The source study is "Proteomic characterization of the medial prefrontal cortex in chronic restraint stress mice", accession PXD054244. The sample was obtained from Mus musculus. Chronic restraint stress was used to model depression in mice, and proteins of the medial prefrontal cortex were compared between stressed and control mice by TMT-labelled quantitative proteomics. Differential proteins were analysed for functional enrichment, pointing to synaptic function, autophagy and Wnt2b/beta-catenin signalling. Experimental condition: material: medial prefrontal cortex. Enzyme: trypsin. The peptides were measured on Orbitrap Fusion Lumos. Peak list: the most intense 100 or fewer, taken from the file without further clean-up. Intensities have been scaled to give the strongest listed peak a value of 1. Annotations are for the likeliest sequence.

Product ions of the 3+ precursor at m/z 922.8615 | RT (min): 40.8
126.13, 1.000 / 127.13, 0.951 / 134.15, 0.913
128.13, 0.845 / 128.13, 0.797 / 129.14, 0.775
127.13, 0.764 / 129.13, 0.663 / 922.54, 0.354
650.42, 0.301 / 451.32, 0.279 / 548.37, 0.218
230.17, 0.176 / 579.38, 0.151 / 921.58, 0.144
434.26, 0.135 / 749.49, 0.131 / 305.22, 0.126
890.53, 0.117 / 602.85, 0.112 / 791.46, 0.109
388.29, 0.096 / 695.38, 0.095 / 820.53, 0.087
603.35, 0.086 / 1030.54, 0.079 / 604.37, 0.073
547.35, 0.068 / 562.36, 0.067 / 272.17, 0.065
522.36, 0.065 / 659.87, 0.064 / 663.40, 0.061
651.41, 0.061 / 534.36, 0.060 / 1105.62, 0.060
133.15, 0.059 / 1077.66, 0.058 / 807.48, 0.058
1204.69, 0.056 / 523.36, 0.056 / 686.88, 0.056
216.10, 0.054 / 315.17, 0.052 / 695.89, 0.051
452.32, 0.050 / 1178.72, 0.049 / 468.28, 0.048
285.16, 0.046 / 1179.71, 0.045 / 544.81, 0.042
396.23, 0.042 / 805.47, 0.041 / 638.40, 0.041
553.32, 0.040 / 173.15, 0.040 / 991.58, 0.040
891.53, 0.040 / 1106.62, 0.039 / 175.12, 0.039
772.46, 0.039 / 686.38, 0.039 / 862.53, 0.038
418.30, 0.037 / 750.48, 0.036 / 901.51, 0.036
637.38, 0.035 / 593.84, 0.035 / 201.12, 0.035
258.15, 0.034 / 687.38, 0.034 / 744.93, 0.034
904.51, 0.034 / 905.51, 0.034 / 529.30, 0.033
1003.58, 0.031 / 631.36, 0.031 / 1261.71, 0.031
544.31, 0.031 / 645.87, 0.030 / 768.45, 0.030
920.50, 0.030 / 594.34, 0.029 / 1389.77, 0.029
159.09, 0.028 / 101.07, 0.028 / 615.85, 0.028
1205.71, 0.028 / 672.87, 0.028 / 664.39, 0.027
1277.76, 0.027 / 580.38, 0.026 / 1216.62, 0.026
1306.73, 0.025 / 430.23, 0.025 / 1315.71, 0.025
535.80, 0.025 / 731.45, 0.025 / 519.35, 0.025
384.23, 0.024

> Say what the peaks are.
y1 (451.32); y2 (548.37); y4 (805.47); y5 (920.50); b1 (434.26); b2 (547.35); b3 (604.37); b5 (772.46); b6 (901.51); b7 (1030.54); b8 (1216.62); b9 (1315.71); a2 (519.35); immonium Q (101.07); immonium W (159.09); whole tag (305.22); reporter (126.13); reporter (127.13); reporter (127.13); reporter (128.13); reporter (128.13); reporter (129.13); reporter (129.14); reporter (133.15); reporter (134.15); y1 iso1 (452.32)

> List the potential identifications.
(+304.21)-EIGPAEEWVVK(+304.21)DQEPK(+304.21) (prob. 0.99)

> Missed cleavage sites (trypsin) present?
No cut occurred after K11, so the count is 1.

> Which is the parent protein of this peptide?
Reticulon-3 (Rtn3, Q9ES97), residues 172 to 187.

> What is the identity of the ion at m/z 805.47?
The peak at m/z 805.47 is the ion y4, which here means the last 4 residues (QEPK), charge 1+.